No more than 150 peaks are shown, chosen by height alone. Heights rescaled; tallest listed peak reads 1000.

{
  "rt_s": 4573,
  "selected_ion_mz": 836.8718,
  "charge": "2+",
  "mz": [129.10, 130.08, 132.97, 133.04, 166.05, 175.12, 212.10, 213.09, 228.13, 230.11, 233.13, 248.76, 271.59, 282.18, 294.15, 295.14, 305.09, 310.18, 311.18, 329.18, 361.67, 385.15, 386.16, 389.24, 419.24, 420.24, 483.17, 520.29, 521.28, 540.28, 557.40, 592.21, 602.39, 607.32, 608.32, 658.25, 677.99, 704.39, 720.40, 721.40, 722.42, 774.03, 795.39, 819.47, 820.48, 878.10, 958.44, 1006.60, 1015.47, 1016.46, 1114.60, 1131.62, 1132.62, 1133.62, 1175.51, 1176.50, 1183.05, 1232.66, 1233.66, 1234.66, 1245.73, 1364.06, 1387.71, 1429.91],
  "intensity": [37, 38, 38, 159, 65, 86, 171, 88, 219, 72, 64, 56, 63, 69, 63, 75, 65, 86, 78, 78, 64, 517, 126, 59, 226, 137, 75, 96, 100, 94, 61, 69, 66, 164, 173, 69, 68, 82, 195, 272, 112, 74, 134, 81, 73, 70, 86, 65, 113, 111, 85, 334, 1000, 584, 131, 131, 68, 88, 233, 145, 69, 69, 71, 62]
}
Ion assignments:
389.24	y3
795.39	y6
958.44	y7
1015.47	y8
1175.51	y9
385.15	b3
129.10	y1-H2O
130.08	y1-NH3
133.04	imm C(cam)
386.16	b3 13C
Putative peptide: [Gln->pyro-Glu]-QIC[Carbamidomethyl]LC[Carbamidomethyl]GYYENLEK (probable, 90%)
PTMs: cyclisation to pyroglutamate on the N-terminus, carbamidomethylation on C3 and carbamidomethylation on C5
Precursor error: +1.1 ppm
Intensity explained: 17%
Protein's organism: Mus musculus
Neutral mass: 1671.729 Da
Order not shown by the fragments: Q1-C3, Y8-N10, L11-K13

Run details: Species: Mus musculus. Enzyme: trypsin. Note that the instrument was Orbitrap Fusion.